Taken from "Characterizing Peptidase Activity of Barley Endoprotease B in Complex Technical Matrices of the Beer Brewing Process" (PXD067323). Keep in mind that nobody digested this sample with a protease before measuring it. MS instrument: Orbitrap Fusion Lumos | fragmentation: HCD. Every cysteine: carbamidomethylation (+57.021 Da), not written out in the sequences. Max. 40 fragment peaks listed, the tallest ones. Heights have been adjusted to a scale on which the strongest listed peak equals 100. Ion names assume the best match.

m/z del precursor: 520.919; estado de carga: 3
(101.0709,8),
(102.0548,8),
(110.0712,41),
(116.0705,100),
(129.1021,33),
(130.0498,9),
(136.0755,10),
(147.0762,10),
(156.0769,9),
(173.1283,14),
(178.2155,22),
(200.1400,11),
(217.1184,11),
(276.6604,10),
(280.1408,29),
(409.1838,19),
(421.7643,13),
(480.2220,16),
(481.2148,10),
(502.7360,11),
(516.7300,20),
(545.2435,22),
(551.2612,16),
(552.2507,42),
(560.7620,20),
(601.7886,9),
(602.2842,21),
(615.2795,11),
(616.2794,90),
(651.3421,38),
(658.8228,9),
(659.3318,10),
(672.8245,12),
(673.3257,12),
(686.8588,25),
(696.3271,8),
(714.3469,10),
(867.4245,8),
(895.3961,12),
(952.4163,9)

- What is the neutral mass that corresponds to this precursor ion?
  It comes to 1559.735 Da, via (m/z − 1.00728) × 3.

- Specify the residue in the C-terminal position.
  Proline [P].

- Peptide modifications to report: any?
  No, none to report.

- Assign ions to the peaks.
  m/z 101.0709: immonium Q
m/z 102.0548: immonium E
m/z 110.0712: immonium H
m/z 116.0705: y1
m/z 217.1184: y2
m/z 280.1408: b3
m/z 409.1838: b4
m/z 480.2220: b5
m/z 516.7300: b11++
m/z 551.2612: b6
m/z 552.2507: b12++
m/z 616.2794: b13++
m/z 672.8245: b14++
m/z 673.3257: b14++ M+1
m/z 714.3469: b15-H2O++
m/z 895.3961: b10

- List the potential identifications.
  AAHEAASEAGHAQITP
Estimated probability: 99%

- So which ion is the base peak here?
  It is y1 at m/z 116.0705: the last residue (P), charge 1+.

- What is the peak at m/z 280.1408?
  Peak m/z 280.1408 -> b3: the first 3 residues (AAH), charge 1+.

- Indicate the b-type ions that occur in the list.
  b3, b4, b5, b6, b10, b11, b12, b13 and b14.